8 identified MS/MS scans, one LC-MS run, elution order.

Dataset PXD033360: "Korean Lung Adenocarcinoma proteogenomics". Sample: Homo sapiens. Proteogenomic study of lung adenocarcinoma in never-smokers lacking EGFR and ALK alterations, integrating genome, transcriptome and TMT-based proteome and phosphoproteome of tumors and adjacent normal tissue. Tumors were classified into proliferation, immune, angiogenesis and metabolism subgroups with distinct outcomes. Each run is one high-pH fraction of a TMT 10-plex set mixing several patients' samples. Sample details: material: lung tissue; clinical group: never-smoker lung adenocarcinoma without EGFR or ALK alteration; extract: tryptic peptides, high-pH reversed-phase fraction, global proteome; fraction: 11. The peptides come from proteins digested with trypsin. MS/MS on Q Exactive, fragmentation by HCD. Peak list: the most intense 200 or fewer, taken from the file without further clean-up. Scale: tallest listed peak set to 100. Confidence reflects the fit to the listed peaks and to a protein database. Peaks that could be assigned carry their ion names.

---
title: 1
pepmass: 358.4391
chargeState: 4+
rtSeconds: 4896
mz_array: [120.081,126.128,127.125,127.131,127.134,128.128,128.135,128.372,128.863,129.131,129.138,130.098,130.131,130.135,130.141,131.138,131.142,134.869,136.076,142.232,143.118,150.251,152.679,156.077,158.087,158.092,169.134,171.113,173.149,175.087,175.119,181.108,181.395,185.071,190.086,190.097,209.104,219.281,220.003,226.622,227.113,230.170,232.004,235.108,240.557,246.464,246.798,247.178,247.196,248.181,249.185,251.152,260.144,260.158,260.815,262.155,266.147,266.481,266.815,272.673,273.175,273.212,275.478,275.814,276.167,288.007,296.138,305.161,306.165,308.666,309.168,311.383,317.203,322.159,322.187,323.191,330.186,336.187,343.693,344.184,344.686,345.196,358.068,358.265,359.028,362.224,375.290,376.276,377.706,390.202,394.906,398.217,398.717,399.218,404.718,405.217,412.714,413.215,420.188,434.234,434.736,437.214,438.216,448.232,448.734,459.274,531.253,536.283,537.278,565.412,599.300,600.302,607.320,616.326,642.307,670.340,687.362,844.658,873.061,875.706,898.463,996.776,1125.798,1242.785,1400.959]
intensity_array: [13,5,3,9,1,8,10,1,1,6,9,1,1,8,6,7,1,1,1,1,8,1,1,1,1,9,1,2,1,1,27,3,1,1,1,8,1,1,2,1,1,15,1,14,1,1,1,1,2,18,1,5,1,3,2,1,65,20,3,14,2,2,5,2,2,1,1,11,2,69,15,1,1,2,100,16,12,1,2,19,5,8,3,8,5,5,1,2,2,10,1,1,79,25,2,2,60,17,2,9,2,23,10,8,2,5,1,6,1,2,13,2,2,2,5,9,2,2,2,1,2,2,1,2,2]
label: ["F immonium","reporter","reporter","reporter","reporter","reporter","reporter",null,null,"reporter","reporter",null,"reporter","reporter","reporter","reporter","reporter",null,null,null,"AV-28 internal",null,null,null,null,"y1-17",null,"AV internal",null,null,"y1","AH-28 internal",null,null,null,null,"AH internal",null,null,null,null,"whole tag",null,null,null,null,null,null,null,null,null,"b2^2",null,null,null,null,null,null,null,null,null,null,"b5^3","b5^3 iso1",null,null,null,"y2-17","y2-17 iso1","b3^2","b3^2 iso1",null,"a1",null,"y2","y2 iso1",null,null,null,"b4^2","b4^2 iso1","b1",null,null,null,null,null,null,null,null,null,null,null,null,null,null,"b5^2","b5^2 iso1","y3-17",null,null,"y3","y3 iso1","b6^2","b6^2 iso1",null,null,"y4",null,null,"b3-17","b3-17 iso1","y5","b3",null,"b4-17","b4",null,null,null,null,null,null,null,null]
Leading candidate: [TMT6plex]-DRDAHAVDFR
Certainty: 99%

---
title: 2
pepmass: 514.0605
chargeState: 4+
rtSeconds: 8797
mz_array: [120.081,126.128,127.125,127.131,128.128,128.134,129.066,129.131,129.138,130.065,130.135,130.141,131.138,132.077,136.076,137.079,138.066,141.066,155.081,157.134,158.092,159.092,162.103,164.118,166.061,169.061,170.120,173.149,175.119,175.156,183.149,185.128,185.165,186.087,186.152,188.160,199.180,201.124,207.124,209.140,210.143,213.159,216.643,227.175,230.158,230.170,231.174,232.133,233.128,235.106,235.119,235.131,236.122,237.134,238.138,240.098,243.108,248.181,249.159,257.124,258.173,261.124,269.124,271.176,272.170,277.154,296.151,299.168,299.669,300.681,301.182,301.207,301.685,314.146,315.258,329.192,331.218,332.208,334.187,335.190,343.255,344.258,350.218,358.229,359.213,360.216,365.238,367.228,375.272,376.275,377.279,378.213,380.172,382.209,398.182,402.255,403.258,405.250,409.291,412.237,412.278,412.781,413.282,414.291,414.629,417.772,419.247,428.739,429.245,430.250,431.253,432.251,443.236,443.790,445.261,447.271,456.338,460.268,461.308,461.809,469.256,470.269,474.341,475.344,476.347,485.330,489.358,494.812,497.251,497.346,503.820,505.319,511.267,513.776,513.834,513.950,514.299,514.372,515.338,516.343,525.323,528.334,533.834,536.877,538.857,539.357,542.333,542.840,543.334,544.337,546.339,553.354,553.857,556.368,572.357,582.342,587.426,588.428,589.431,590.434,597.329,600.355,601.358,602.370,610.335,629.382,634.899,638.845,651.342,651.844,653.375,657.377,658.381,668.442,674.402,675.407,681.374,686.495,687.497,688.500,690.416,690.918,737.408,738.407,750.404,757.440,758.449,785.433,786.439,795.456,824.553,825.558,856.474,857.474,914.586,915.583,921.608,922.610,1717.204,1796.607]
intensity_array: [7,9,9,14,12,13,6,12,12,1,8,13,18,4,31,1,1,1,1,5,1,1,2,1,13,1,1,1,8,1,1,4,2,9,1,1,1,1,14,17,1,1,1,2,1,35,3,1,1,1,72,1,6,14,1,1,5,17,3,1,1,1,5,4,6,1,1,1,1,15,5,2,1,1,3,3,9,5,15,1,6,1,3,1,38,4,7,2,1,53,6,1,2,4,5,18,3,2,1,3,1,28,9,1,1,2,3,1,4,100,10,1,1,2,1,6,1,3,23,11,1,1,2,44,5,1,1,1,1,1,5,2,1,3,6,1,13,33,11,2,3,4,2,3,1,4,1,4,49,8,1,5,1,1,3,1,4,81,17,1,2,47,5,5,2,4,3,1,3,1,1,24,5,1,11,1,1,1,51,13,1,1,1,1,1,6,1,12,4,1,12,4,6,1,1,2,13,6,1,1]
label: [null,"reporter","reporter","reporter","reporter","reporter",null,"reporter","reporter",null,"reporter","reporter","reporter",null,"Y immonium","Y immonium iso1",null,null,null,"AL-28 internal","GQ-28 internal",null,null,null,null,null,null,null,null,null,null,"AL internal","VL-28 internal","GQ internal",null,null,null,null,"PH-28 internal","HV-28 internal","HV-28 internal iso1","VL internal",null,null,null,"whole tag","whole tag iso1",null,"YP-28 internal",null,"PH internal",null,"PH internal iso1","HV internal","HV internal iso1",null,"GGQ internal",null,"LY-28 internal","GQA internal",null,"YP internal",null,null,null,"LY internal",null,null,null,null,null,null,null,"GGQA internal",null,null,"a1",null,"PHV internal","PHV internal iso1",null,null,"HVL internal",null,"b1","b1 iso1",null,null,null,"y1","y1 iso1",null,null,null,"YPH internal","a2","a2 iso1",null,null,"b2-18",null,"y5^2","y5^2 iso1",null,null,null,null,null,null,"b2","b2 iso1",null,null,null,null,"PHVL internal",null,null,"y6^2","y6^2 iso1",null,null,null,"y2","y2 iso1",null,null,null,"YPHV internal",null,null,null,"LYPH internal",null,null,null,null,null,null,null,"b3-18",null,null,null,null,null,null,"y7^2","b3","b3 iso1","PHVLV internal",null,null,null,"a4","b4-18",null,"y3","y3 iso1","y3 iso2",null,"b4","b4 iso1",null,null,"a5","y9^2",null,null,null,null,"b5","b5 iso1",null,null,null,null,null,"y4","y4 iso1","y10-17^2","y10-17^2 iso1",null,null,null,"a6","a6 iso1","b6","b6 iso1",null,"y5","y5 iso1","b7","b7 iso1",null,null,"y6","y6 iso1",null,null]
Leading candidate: [TMT6plex]-EALGGQALYPHVLVK[TMT6plex]
Certainty: 99%

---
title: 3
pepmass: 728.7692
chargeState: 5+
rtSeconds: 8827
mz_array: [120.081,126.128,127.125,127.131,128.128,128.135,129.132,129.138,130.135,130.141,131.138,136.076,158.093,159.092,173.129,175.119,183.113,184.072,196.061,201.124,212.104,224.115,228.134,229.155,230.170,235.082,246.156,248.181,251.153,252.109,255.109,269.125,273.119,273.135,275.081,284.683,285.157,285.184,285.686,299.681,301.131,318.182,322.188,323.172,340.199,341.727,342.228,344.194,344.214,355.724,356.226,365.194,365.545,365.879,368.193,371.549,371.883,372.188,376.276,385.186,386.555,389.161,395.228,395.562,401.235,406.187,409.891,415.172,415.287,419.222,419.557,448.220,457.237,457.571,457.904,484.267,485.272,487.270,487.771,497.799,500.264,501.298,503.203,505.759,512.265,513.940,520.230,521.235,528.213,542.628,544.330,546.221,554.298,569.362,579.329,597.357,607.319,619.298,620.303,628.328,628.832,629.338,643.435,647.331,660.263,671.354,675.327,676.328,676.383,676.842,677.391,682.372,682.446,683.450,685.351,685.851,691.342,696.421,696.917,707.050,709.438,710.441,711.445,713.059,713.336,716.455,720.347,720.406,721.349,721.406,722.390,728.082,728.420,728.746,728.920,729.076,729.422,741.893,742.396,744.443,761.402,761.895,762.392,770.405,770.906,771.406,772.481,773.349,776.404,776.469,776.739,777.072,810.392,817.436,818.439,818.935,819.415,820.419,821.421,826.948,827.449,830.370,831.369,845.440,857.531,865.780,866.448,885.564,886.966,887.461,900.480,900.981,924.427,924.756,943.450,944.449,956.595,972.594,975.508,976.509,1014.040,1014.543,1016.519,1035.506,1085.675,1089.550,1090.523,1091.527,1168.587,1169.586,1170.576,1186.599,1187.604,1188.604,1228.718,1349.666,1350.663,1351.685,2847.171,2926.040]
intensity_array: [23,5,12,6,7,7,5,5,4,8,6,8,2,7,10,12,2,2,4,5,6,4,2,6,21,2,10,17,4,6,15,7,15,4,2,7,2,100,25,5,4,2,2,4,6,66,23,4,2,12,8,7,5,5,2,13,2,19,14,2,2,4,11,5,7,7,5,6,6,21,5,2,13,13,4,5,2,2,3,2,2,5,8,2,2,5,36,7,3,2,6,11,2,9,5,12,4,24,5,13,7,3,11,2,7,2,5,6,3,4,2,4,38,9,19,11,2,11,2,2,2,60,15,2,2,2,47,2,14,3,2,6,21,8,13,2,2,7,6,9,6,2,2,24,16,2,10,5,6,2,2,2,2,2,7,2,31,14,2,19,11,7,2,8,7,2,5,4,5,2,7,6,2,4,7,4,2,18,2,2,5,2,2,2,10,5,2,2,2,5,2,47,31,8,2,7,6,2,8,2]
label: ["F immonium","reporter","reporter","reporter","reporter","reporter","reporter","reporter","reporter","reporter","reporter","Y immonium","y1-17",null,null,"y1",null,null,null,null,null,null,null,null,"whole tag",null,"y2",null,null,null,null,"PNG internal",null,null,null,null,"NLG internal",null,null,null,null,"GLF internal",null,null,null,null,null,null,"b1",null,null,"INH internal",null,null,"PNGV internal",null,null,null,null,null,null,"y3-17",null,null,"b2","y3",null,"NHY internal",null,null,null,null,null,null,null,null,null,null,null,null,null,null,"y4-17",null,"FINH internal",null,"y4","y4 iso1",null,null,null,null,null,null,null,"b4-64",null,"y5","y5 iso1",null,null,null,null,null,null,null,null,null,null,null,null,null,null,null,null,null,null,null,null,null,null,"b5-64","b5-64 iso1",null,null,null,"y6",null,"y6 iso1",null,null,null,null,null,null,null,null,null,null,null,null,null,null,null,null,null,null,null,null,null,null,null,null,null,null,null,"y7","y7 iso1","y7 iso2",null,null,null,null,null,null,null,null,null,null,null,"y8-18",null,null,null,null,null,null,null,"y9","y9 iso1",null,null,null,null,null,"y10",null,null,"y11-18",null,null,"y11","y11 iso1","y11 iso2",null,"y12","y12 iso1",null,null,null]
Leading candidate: [TMT6plex]-NGM[Oxidation]IIPSM[Oxidation]YNNLGLFINHYPNGVVTVNC[Carbamidomethyl]AR
Certainty: 90%

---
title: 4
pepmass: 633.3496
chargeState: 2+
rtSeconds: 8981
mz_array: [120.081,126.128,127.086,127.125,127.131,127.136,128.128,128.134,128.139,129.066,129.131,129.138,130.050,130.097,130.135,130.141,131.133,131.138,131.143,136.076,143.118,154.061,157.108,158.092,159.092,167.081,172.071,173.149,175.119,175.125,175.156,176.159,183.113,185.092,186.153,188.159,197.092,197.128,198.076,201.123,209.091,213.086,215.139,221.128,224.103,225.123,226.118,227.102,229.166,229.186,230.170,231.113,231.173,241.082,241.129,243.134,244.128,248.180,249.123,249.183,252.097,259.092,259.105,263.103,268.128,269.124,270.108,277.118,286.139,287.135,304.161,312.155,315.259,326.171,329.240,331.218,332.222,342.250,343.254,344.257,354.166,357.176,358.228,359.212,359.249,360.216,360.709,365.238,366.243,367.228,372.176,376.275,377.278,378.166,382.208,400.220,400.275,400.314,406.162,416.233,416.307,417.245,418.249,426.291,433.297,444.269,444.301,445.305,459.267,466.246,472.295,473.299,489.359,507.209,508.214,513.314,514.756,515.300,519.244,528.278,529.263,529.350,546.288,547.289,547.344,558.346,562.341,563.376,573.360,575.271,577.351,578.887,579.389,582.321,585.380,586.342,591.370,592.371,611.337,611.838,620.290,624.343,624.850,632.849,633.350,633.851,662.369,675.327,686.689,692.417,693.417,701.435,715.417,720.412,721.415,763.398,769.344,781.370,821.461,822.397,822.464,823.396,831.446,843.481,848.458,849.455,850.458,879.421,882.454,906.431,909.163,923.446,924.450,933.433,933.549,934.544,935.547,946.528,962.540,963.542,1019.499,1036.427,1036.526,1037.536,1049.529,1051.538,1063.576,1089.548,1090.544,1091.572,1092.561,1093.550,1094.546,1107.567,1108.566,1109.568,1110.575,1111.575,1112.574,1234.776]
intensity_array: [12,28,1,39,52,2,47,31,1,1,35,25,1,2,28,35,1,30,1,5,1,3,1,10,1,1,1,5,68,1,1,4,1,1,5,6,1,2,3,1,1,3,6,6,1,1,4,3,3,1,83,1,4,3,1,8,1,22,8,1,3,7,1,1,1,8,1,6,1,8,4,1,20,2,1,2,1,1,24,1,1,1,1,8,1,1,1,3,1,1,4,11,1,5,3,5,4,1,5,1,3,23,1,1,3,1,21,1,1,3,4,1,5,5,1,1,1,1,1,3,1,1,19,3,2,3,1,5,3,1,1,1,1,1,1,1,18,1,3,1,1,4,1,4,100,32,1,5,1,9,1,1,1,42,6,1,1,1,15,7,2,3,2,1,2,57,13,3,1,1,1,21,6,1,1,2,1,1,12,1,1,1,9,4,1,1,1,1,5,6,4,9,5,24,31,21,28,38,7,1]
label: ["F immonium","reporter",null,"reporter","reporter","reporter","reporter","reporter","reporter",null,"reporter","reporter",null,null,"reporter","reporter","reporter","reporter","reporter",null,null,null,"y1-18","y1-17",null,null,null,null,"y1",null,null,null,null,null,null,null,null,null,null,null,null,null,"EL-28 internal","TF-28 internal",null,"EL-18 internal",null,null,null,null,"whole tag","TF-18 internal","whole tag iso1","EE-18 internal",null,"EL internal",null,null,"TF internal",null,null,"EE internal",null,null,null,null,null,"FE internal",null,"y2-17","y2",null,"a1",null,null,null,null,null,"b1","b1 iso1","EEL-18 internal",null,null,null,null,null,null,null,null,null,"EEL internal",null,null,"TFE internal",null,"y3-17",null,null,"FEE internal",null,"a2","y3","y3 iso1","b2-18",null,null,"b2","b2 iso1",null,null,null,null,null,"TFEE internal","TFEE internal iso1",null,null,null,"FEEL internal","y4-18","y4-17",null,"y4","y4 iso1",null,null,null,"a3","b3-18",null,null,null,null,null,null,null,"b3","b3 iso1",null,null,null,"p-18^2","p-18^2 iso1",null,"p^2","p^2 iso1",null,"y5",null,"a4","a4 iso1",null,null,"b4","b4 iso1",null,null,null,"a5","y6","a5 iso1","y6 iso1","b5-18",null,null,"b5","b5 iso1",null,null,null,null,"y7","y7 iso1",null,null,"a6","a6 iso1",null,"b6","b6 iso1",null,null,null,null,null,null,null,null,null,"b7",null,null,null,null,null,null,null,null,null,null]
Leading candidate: [TMT6plex]-LTFEELER
Certainty: 99%

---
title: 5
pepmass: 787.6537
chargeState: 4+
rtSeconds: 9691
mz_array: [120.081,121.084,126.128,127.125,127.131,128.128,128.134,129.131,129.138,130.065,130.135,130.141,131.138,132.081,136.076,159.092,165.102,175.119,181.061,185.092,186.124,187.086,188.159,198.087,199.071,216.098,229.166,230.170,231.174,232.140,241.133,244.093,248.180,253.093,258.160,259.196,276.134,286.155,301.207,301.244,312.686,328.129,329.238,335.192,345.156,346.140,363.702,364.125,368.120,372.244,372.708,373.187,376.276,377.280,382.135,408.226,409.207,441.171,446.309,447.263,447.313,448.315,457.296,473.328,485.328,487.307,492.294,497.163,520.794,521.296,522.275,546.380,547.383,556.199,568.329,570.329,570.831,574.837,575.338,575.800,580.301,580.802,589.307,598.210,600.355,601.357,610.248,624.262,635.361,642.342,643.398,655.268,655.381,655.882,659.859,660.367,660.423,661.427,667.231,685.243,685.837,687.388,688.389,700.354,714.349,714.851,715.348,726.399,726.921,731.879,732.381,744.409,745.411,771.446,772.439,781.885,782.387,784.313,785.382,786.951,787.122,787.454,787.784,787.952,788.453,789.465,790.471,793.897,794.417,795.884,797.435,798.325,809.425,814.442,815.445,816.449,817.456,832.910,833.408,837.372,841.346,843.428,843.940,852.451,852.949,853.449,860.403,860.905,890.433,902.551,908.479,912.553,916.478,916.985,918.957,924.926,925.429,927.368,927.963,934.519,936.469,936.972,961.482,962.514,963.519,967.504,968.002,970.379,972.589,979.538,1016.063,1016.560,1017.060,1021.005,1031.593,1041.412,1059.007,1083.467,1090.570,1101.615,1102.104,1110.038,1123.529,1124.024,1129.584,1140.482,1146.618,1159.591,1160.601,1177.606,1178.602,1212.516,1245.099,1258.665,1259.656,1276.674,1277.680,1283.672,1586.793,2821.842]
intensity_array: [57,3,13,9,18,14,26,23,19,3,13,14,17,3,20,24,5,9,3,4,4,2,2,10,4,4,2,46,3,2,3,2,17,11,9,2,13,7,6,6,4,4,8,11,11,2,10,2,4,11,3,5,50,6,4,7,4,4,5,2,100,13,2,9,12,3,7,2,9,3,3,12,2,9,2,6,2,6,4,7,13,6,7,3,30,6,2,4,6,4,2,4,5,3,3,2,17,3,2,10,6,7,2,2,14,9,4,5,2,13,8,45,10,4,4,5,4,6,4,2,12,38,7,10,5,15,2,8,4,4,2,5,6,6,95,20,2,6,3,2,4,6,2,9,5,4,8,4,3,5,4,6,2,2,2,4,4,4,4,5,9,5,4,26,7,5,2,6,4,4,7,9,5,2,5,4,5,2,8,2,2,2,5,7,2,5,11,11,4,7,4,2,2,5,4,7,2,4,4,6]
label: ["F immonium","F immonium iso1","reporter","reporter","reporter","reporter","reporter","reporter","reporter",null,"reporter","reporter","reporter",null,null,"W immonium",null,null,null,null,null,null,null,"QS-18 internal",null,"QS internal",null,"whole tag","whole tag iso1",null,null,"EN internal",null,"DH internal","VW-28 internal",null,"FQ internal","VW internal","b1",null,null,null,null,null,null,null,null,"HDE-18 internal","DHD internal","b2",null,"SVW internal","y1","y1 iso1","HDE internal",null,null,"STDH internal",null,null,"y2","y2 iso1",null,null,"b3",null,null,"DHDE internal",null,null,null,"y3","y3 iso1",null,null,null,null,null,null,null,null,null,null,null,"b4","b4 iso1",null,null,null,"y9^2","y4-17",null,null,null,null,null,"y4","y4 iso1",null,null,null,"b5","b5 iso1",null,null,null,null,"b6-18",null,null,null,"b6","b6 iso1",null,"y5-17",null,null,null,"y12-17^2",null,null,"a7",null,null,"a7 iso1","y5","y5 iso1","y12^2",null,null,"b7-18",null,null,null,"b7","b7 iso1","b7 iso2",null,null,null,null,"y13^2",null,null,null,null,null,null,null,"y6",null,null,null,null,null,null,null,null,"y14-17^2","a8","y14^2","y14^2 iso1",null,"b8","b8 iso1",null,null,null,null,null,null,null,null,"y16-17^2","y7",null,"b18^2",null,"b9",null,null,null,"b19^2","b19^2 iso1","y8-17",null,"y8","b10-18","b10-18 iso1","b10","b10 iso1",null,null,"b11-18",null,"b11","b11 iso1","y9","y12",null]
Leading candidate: [TMT6plex]-AALDSGAFQSVWVSTDHDEIENVAK[TMT6plex]
Certainty: 99%

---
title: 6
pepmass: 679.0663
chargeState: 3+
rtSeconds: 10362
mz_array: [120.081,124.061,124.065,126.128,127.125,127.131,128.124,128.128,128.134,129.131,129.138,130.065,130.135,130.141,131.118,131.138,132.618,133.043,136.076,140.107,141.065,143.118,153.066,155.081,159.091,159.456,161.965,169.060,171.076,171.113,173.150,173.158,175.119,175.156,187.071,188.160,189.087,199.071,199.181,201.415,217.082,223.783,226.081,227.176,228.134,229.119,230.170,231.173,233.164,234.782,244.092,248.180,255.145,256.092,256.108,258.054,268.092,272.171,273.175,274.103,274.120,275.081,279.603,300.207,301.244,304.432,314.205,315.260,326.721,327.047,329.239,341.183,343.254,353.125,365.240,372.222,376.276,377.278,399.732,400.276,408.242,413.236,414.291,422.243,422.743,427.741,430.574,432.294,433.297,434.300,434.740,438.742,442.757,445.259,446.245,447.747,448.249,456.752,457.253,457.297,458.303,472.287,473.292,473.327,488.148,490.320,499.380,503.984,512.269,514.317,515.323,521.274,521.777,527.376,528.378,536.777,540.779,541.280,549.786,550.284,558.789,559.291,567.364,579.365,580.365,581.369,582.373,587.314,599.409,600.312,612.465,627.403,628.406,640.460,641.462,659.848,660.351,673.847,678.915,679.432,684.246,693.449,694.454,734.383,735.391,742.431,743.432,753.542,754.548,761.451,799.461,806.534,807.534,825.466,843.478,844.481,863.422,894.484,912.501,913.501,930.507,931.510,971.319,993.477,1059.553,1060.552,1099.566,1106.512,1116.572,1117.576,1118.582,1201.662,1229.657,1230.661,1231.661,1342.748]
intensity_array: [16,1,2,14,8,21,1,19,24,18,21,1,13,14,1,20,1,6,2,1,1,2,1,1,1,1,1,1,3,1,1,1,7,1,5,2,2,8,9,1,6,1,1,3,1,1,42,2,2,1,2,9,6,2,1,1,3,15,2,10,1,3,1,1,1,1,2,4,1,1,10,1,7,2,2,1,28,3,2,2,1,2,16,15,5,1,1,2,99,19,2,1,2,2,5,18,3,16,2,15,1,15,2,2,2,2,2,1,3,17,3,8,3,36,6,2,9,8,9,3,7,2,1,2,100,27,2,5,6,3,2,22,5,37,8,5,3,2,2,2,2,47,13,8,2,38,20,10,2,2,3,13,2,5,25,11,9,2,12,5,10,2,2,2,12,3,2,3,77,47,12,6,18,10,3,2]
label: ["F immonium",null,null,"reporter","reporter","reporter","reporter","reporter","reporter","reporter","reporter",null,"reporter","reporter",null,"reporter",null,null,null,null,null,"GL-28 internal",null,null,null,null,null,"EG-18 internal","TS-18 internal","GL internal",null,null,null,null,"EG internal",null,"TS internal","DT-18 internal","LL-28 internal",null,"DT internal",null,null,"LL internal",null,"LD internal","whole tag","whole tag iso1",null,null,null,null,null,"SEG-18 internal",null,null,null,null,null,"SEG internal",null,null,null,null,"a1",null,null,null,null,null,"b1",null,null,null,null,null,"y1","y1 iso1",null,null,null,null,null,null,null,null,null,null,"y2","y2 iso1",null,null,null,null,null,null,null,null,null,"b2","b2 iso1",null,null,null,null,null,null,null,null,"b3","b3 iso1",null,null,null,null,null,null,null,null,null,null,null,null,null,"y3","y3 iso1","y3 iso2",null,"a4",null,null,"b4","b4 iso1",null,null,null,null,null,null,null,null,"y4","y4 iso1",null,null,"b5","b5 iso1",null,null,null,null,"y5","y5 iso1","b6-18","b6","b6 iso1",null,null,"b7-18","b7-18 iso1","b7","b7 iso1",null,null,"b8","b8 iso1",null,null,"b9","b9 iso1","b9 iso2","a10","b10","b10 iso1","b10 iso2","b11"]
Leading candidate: [TMT6plex]-VQGLDTSEGLLLFGK[TMT6plex]
Certainty: 99%

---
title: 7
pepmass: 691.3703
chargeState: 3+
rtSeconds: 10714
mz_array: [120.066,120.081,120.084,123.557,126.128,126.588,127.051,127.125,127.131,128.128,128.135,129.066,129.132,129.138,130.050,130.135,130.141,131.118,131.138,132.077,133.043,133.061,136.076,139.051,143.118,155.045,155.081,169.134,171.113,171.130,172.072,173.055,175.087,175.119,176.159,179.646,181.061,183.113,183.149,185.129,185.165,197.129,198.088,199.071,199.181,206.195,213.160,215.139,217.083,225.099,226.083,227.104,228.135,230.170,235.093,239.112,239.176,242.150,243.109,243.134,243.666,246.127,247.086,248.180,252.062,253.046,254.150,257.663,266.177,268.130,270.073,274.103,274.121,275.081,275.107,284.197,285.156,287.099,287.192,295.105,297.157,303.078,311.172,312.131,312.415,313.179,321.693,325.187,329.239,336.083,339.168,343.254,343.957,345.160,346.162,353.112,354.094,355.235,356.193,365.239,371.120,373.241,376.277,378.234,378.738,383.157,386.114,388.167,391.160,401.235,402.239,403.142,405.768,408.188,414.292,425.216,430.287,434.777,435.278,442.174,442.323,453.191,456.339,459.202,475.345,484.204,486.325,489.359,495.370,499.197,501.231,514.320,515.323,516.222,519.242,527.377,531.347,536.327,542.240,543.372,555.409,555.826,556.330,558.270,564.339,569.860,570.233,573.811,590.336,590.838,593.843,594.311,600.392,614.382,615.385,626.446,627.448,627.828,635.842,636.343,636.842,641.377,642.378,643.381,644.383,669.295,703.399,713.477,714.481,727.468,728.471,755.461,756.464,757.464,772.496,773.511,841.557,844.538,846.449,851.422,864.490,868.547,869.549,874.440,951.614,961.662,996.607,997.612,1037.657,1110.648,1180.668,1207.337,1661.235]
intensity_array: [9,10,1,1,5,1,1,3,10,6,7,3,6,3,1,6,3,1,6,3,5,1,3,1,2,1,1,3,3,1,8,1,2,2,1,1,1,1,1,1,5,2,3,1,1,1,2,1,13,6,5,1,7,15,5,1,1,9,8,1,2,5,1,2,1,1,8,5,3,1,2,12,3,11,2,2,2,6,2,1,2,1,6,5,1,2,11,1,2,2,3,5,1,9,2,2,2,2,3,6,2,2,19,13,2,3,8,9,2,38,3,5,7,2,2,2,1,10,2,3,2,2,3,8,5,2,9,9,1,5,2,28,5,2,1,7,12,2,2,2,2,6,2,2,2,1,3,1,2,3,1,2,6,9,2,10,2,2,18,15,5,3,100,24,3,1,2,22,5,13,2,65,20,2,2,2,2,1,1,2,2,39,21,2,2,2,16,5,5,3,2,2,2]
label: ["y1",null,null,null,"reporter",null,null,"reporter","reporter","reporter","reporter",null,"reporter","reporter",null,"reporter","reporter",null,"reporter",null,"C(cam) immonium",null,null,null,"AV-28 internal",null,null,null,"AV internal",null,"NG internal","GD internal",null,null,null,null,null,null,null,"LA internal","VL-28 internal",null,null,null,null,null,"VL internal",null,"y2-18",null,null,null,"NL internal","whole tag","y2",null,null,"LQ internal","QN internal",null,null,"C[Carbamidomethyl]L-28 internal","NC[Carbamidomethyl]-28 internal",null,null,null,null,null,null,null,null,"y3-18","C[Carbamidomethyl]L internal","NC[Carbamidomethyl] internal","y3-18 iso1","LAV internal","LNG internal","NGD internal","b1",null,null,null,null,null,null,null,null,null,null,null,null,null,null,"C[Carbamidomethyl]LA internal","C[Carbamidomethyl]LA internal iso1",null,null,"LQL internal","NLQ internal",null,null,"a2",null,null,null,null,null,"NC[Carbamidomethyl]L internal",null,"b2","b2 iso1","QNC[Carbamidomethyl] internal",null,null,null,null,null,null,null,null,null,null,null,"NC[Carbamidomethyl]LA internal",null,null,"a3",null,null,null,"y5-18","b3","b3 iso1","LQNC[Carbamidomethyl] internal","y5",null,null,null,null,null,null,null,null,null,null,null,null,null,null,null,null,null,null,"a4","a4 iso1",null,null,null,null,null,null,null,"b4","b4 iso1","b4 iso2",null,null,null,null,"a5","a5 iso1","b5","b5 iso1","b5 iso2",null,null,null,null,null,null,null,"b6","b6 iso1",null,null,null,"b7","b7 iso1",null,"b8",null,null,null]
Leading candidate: [TMT6plex]-GNLQLLQNC[Carbamidomethyl]LAVLNGDT
Certainty: 99%

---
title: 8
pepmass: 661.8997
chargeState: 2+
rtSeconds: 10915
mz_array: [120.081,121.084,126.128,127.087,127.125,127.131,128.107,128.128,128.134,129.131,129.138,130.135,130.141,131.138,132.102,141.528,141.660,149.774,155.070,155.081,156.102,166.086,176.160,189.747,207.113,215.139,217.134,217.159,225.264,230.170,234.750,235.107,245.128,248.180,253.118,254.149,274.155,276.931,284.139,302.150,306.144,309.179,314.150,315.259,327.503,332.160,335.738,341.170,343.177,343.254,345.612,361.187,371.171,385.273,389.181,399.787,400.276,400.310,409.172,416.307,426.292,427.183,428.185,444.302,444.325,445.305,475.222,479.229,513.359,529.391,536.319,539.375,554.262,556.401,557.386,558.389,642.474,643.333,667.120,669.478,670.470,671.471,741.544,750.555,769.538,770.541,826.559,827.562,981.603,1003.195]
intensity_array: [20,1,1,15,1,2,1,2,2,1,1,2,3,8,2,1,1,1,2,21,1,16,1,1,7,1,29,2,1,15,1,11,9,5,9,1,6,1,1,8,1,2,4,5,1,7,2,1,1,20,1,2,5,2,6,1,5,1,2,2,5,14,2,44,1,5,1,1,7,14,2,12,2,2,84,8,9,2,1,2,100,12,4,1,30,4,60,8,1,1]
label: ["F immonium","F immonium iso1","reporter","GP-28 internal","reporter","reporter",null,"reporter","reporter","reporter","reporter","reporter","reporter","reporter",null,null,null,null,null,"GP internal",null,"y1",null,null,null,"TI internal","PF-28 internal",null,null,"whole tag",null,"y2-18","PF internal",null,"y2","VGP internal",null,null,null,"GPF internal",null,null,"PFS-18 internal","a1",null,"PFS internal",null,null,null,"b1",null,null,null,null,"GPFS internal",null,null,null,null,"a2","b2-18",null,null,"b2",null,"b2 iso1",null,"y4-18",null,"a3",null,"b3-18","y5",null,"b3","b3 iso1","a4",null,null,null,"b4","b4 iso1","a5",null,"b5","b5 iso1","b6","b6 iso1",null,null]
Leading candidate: [TMT6plex]-LTIIVGPFSF
Certainty: 99%